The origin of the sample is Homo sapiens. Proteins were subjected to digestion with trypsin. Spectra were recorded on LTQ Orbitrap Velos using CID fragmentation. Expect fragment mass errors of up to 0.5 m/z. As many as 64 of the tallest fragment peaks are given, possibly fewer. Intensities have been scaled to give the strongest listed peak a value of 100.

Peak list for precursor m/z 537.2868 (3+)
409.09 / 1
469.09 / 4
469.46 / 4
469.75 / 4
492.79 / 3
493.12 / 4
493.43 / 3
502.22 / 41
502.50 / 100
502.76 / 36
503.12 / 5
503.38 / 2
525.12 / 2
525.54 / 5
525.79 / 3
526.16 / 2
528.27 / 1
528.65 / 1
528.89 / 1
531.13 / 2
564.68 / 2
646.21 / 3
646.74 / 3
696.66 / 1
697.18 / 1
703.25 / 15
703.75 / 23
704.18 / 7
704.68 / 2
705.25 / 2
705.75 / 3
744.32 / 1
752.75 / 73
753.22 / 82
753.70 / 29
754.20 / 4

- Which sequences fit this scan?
  TVDKSTGKPTLYNVS - 99%

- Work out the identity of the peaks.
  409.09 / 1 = ?
469.09 / 4 = ?
469.46 / 4 = ?
469.75 / 4 = ?
492.79 / 3 = ?
493.12 / 4 = ?
493.43 / 3 = ?
502.22 / 41 = ?
502.50 / 100 = b14 3+
502.76 / 36 = ?
503.12 / 5 = ?
503.38 / 2 = ?
525.12 / 2 = ?
525.54 / 5 = ?
525.79 / 3 = ?
526.16 / 2 = ?
528.27 / 1 = ?
528.65 / 1 = ?
528.89 / 1 = ?
531.13 / 2 = ?
564.68 / 2 = ?
646.21 / 3 = ?
646.74 / 3 = ?
696.66 / 1 = ?
697.18 / 1 = ?
703.25 / 15 = ?
703.75 / 23 = b13 2+
704.18 / 7 = ?
704.68 / 2 = ?
705.25 / 2 = ?
705.75 / 3 = ?
744.32 / 1 = ?
752.75 / 73 = ?
753.22 / 82 = b14 2+
753.70 / 29 = ?
754.20 / 4 = ?